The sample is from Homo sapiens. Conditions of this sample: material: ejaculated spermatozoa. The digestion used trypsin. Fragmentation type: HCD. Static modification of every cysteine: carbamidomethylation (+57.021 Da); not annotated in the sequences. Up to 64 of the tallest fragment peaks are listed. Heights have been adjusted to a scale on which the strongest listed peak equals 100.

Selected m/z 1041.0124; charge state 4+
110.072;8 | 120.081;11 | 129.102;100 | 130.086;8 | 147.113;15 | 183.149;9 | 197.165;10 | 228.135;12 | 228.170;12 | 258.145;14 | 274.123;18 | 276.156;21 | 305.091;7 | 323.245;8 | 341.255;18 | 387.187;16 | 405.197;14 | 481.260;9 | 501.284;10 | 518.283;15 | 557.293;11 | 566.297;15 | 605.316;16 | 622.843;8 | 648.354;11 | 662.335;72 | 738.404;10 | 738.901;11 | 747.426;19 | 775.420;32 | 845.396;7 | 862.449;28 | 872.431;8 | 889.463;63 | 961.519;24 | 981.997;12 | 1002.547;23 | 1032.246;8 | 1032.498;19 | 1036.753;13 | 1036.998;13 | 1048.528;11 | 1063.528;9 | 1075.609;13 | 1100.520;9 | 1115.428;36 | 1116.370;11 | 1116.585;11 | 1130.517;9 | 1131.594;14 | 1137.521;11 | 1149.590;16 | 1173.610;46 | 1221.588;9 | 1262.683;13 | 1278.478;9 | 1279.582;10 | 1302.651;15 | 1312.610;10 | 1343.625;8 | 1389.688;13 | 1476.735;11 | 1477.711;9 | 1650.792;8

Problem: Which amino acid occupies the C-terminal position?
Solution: K, lysine.

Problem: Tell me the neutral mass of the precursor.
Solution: 4160.020 Da; that is (m/z − 1.00728) times 4.

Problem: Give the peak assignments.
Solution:
147.113: y1 +K
276.156: y2 +E
405.197: y3 +E
518.283: y4 +L
605.316: y5 +S
662.335: y6 +G
775.420: y7 +L
889.463: y8 +N
1002.547: y9 +L
1116.585: y10 +N
1173.610: y11 +G
1302.651: y12 +E
1389.688: y13 +S
1476.735: y14 +S
1650.792: y16 +SS
1221.588: y23++
1343.625: y25++ +ED
1100.520: y31+++
228.170: b2 +KV
341.255: b3 +I
501.284: b4 +C
648.354: b5 +F
747.426: b6 +V
862.449: b7 +D
961.519: b8 +V
481.260: b8++
1149.590: b10 +ST
1262.683: b11 +L
738.404: b13++ +NV
981.997: b17++
1063.528: b18++ +Y
129.102: y1-H2O
130.086: y1-NH3
258.145: y2-H2O
387.187: y3-H2O
872.431: y8-NH3
323.245: b3-H2O
1131.594: b10-H2O
566.297: b10-H2O++
622.843: b11-H2O++
1036.753: p-NH3++++
228.135: internal LN
274.123: internal IC
120.081: immonium F
738.901: b13++ M+1
1036.998: p-NH3++++ M+1

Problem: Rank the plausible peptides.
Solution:
1. KVICFVDVSTLNVEDKDYKDAASSSSEGNLNLGSLEEK, probability 99%

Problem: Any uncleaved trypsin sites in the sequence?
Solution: The number of missed sites is 3: after K1, K16 and K19.

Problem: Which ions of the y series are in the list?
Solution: y1, y2, y3, y4, y5, y6, y7, y8, y9, y10, y11, y12, y13, y14, y16, y23, y25 and y31.

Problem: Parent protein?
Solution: A-kinase anchor protein 4 (AKAP4, Q5JQC9), residues 40 to 77.

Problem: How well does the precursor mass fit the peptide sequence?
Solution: Using the theoretical m/z of 1041.0100, one obtains an error of +2.3 ppm.